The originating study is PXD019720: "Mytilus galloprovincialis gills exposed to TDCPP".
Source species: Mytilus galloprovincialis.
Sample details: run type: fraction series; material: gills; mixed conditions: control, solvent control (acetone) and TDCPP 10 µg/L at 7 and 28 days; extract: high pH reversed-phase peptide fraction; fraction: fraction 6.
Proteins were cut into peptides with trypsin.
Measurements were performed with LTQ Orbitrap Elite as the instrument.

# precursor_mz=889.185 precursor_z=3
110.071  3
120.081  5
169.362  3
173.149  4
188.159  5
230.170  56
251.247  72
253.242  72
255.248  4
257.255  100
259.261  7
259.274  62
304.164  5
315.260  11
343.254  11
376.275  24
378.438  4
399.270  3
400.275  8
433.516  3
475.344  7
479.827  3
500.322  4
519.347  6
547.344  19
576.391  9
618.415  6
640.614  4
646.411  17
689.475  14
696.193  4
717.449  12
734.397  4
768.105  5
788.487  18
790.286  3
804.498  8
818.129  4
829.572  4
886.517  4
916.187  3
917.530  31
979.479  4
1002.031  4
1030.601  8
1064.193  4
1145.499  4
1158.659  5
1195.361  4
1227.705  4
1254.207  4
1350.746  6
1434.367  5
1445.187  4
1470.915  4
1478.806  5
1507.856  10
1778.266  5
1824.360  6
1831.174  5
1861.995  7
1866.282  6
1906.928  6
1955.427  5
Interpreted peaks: 376.28 (y1); 475.34 (y2); 576.39 (y3); 689.48 (y4); 804.50 (y5); 343.25 (b1); 400.28 (b2); 547.34 (b3); 646.41 (b4); 717.45 (b5); 788.49 (b6); 917.53 (b7); 315.26 (a1); 519.35 (a3); 618.42 (a4); 304.16 (GFV internal); 120.08 (immonium F); 230.17 (whole tag)
Potential peptides:
* (tmt)-LGFVAAEIQSSK(tmt)GDDITVK(tmt) 99%
Share of listed intensity explained: 35%; Bond coverage: 12 of 18; Protein: Myosin heavy chain 6/7 (MGAL_10B051510, A0A8B6GIC2); Protein positions: 42-60; Protein's organism: Mytilus galloprovincialis